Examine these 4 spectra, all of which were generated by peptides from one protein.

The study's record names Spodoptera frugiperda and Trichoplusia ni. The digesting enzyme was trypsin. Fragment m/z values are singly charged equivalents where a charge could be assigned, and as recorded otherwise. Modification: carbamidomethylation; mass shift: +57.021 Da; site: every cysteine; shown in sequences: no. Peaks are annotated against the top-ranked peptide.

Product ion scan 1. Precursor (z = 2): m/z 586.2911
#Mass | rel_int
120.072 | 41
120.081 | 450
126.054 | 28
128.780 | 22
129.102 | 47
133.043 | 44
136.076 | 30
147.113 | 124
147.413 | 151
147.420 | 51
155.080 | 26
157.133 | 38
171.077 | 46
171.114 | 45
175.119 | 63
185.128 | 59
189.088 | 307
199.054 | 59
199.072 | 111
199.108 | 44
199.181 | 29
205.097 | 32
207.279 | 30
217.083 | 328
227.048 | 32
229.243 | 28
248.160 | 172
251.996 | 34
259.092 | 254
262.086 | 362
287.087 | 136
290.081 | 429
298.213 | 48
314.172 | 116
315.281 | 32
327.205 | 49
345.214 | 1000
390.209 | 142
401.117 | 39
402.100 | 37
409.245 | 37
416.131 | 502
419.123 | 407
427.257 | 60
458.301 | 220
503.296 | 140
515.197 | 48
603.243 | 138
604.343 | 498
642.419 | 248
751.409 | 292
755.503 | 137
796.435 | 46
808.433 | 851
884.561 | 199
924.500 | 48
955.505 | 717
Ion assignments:
175.119,y1 +R
390.209,y3 +SQ
503.296,y4 +L
604.343,y5 +T
751.409,y6 +F
808.433,y7 +G
955.505,y8 +F
217.083,b2 +SE
199.072,b2-H2O
189.088,a2
205.097,int(FG)
120.081,imm(F)
Peptide call: SEFGFTLSQR (99%)

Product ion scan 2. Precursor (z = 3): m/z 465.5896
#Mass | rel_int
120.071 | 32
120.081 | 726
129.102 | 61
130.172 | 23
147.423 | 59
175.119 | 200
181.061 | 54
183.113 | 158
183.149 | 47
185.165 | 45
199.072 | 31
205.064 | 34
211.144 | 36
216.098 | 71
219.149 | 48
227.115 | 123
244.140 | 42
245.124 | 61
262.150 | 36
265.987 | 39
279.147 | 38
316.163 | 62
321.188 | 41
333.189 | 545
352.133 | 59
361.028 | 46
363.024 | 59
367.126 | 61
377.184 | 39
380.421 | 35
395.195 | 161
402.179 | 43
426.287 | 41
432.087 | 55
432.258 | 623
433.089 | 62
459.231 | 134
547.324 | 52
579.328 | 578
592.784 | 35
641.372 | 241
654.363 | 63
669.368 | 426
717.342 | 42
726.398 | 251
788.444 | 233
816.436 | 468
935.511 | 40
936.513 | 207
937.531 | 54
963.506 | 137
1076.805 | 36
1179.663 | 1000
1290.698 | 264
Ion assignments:
175.119,y1 +R
262.150,y2 +S
333.189,y3 +A
432.258,y4 +V
579.328,y5 +F
726.398,y6 +F
1179.663,y10
654.363,y11^2 +Q
216.098,b2 +SQ
459.231,b4 +SR
669.368,b6 +PI
816.436,b7 +F
963.506,b8 +F
244.140,y2-H2O
245.124,y2-NH3
316.163,y3-NH3
1290.698,y11-NH3
199.072,b2-NH3
641.372,a6
788.444,a7
935.511,a8
183.149,int(PI-CO)
211.144,int(PI)
120.081,imm(F)
Peptide call: SQSRPIFFVASR (99%)

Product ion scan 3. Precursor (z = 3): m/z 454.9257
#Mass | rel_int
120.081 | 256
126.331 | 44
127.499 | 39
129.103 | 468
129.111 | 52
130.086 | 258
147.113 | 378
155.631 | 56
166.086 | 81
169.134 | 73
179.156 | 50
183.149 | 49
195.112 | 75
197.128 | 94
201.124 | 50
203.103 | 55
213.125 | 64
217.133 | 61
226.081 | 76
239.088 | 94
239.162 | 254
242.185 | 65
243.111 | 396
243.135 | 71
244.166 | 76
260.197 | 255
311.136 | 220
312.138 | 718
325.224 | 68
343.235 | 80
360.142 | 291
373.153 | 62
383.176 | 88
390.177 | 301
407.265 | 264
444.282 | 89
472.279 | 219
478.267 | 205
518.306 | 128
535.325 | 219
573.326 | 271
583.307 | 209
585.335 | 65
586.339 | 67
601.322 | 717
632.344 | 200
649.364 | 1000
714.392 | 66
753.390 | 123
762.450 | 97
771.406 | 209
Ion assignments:
147.113,y1 +K
260.197,y2 +L
407.265,y3 +F
535.325,y4 +Q
649.364,y5 +N
762.450,y6 +I
242.185,b2 +KI
343.235,b3 +T
472.279,b4 +E
601.322,b5 +E
714.392,b6 +I
129.103,y1-H2O
130.086,y1-NH3
518.306,y4-NH3
632.344,y5-NH3
325.224,b3-H2O
583.307,b5-H2O
444.282,a4
573.326,a5
243.111,int(NQ)
243.135,int(EI)
360.142,int(TEE)
390.177,int(NQF)
120.081,imm(F)
Peptide call: KITEEINQFLK (99%)

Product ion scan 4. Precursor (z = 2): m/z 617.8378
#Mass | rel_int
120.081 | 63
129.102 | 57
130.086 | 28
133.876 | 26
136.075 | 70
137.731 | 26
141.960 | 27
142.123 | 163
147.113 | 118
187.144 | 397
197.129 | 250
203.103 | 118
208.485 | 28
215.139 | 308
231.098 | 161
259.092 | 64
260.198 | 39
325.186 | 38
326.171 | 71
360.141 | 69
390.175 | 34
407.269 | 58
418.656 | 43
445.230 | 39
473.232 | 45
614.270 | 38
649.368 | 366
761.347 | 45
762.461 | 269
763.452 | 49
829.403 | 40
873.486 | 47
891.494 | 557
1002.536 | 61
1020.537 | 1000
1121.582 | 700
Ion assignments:
147.113,y1 +K
260.198,y2 +L
407.269,y3 +F
649.368,y5 +NQ
325.186,y5^2
762.461,y6 +I
891.494,y7 +E
1020.537,y8 +E
1121.582,y9 +T
215.139,b2 +IT
473.232,b4 +EE
129.102,y1-H2O
130.086,y1-NH3
873.486,y7-H2O
1002.536,y8-H2O
197.129,b2-H2O
326.171,b3-H2O
187.144,a2
445.230,a4
203.103,int(TE-CO)
231.098,int(TE)
259.092,int(EE)
360.141,int(TEE)
390.175,int(NQF)
120.081,imm(F)
Peptide call: ITEEINQFLK (99%)

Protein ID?
5-oxoprolinase (LOC113494140, A0A7E5VIG4, Trichoplusia ni).

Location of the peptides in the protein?
KITEEINQFLK (435-445), ITEEINQFLK (436-445), SEFGFTLSQR (621-630), SQSRPIFFVASR (846-857).

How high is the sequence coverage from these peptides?
A total of 33 of 1292 residues (3%).